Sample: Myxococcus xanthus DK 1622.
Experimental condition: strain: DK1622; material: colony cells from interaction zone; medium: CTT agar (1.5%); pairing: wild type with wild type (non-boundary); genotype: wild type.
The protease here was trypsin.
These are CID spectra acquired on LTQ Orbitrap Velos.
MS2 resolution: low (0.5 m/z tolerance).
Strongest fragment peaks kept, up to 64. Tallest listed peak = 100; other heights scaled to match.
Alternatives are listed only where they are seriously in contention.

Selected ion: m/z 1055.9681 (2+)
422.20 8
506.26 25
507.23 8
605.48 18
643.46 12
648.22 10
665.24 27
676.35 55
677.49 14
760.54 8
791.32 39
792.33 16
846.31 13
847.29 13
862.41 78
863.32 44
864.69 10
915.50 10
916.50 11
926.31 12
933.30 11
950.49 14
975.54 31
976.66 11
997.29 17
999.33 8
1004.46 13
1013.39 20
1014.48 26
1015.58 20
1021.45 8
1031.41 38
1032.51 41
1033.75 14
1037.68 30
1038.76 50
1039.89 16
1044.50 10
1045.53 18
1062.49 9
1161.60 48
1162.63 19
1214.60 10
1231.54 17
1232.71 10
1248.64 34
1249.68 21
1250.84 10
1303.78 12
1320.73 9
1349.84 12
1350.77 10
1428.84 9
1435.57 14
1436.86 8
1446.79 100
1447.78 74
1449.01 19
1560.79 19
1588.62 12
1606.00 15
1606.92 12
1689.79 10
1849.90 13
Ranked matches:
#1 NFC[Carbamidomethyl]ENPTSVSIADAVEDSR | 0.99
Modified residues: carbamidomethylation on C3
Explained intensity: 60%
Precursor neutral mass: 2109.922 Da
Residues whose order the peaks leave open: N1-C3, P6-T7, A14-V15, E16-R19
Assignments:
422.20 8 b3+
506.26 25 y4+
507.23 8 y4+ iso1
605.48 18 none
643.46 12 none
648.22 10 b5-NH3+
665.24 27 b5+
676.35 55 y6+
677.49 14 y6+ iso1
760.54 8 none
791.32 39 y7+
792.33 16 y7+ iso1
846.31 13 b7-NH3+
847.29 13 none
862.41 78 y8+
863.32 44 none
864.69 10 none
915.50 10 none
916.50 11 none
926.31 12 none
933.30 11 b8-NH3+
950.49 14 b8+
975.54 31 y9+
976.66 11 y9+ iso1
997.29 17 none
999.33 8 none
1004.46 13 none
1013.39 20 none
1014.48 26 none
1015.58 20 none
1021.45 8 a9+
1031.41 38 b9-H2O+
1032.51 41 none
1033.75 14 none
1037.68 30 none
1038.76 50 none
1039.89 16 none
1044.50 10 y10-H2O+
1045.53 18 y10-NH3+
1062.49 9 y10+
1161.60 48 y11+
1162.63 19 y11+ iso1
1214.60 10 none
1231.54 17 b11-H2O+
1232.71 10 b11-H2O+ iso1
1248.64 34 y12+
1249.68 21 none
1250.84 10 none
1303.78 12 none
1320.73 9 b12+
1349.84 12 none
1350.77 10 none
1428.84 9 none
1435.57 14 b13+
1436.86 8 none
1446.79 100 y14+
1447.78 74 y14+ iso1
1449.01 19 none
1560.79 19 y15+
1588.62 12 none
1606.00 15 none
1606.92 12 none
1689.79 10 y16+
1849.90 13 y17+ or b17+